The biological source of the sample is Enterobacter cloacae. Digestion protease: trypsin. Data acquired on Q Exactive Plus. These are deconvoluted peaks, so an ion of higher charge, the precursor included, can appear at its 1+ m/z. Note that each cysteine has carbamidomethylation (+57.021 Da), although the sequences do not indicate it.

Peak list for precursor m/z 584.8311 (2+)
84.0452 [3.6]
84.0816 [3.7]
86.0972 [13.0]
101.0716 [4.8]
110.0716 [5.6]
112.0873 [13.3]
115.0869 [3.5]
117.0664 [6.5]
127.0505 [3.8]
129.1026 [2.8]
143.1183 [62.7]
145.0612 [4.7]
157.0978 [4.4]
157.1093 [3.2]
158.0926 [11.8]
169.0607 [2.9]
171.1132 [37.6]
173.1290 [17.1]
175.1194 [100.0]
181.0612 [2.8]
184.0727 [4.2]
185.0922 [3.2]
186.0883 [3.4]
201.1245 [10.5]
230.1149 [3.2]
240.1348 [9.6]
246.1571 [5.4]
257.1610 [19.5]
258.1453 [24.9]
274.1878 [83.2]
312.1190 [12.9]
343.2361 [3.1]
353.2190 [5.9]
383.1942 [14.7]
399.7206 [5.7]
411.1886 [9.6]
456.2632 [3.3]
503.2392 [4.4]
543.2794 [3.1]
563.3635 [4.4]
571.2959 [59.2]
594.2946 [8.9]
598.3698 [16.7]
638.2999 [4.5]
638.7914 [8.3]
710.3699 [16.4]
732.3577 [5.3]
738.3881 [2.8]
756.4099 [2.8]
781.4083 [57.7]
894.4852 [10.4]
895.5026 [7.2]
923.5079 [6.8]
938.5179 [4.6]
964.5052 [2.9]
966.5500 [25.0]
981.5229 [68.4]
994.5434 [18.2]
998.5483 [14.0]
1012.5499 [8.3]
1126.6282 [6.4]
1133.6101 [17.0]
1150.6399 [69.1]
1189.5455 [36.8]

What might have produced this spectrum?
AVSIARPNNAR (0.99)

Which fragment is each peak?
L/I immonium at 86.0972, R-NH3 immonium at 112.0873, a2 at 143.1183, y1-H2O at 157.1093, y1-NH3 at 158.0926, b2 at 171.1132, int SI-CO at 173.1290, y1 at 175.1194, int NA at 186.0883, int SI at 201.1245, b3-H2O at 240.1348, y2 at 246.1571, b3 at 258.1453, b4-H2O at 353.2190, y7++ at 399.7206, y8++ at 456.2632, y5 at 571.2959, b6 at 598.3698, y6-NH3 at 710.3699, y7-NH3 at 781.4083, y8-NH3 at 894.4852, b9 at 923.5079, a10 at 966.5500, y9-NH3 at 981.5229, b10 at 994.5434, y9 at 998.5483

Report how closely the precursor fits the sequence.
With a calculated m/z of 584.8309, the error comes to +0.3 ppm.

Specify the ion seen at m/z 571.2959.
That peak, m/z 571.2959, is y5: the last 5 residues (PNNAR), charge 1+.

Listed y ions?
y1, y2, y5, y7, y8 and y9.

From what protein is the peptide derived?
Universal stress protein (TUM16652_37180, A0ABD0BXY0), residues 23 to 33; it is shared, with other genes numbering 2.